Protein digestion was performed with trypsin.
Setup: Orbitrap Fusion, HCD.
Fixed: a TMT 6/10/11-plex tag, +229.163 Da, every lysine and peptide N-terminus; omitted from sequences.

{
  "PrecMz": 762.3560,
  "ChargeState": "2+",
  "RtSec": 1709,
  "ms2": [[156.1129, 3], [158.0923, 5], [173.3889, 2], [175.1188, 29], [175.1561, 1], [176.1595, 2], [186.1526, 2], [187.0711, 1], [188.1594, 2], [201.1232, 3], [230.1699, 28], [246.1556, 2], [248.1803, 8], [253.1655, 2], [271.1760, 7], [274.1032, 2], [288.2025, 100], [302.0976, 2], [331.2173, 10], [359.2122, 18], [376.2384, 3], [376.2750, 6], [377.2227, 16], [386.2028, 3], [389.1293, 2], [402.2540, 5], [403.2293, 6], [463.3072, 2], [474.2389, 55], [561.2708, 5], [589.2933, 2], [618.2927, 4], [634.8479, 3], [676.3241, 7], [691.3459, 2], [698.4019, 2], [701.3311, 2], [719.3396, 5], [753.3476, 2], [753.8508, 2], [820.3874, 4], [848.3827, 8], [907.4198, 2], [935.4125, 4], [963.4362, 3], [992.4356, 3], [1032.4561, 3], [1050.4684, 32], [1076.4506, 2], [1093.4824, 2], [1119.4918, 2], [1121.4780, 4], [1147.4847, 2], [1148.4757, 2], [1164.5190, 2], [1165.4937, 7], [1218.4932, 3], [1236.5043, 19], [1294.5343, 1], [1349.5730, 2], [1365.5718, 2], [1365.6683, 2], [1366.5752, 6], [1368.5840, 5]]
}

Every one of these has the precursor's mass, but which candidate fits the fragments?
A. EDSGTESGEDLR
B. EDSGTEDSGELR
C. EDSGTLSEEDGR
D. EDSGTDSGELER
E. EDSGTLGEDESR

Candidate A: EDSGTESGEDLR.

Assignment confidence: 99%
Interpreted peaks: {"y1": 175.1188, "y2": 288.2025, "y3": 403.2293, "y5": 589.2933, "y6": 676.3241, "y9": 963.4362, "y10": 1050.4684, "y11": 1165.4937, "b1": 359.2122, "b2": 474.2389, "b3": 561.2708, "b4": 618.2927, "b5": 719.3396, "b6": 848.3827, "b7": 935.4125, "b8": 992.4356, "b9": 1121.4780, "b10": 1236.5043, "y1-17": 158.0923, "y2-17": 271.1760, "y3-17": 386.2028, "y10-18": 1032.4561, "y11-18": 1147.4847, "y11-17": 1148.4757, "b5-18": 701.3311, "b10-18": 1218.4932, "a1": 331.2173, "a5": 691.3459, "a6": 820.3874, "a7": 907.4198, "a9": 1093.4824, "parent-18^2+": 753.3476, "internal GE": 187.0711, "internal ESG": 274.1032, "internal GED": 302.0976, "internal SGED": 389.1293, "tag ion": 230.1699, "parent-18^2+ isotope": 753.8508}